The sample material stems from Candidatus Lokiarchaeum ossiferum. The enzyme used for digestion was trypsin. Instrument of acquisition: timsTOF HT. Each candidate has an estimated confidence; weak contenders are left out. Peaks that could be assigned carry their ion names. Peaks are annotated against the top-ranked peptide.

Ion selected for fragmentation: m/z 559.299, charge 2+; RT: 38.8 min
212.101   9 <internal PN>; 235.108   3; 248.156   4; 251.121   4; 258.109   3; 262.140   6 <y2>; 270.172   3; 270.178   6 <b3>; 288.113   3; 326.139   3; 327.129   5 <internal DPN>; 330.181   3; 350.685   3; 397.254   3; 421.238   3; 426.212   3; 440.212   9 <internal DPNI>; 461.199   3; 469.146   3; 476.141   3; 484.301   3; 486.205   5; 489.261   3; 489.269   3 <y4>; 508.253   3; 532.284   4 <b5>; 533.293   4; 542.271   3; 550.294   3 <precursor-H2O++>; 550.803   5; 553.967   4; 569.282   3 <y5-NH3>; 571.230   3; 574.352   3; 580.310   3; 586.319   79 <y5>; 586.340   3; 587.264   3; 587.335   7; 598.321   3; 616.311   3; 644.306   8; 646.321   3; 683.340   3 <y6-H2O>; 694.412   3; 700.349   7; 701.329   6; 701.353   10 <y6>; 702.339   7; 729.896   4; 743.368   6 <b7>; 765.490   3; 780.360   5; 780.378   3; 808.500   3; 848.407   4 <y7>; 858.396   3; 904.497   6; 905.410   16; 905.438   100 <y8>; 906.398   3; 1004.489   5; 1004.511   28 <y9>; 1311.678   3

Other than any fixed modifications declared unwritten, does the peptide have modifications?
No, there is none to report.

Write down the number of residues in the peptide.
The peptide has 10 residues.

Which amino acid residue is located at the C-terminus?
Residue: lysine (K).

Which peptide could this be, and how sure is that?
{"IVGFDPNIDK": "very high, 99%"}

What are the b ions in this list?
b3, b5 and b7.

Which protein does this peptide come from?
Thiol:disulfide interchange protein DsbD (NEF87_001335, A0ABY6HNR5), residues 100 to 109.